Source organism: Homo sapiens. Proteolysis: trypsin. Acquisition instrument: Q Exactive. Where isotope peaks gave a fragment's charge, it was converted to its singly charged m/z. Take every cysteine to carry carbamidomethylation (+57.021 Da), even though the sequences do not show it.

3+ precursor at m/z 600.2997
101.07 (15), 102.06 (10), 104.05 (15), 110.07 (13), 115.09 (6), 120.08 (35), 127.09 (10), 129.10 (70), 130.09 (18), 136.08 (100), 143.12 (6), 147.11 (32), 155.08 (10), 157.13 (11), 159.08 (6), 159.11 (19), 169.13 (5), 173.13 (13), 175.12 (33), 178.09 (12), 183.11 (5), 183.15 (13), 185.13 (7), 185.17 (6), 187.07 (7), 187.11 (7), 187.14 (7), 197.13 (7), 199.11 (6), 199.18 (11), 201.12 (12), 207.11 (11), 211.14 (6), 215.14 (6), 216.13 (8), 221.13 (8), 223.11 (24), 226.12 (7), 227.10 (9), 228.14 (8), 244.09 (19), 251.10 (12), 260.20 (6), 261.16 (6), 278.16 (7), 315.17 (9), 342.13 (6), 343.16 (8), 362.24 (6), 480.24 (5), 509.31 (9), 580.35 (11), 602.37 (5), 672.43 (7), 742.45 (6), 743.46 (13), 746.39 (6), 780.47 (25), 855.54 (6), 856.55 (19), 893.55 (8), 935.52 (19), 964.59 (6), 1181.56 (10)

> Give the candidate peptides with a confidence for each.
YSGPEDDAAISLAFSKK
ID confidence: 99%

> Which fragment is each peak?
Imm-E = 102.06, Imm-F = 120.08, y1-H2O = 129.10, y1-NH3 = 130.09, Imm-Y = 136.08, y1 = 147.11, a2 = 223.11, b2 = 251.10, internal PED = 342.13, y3 = 362.24, y4 = 509.31, y5 = 580.35, y14 2+ = 746.39, y7 = 780.47, y8 = 893.55, y9 = 964.59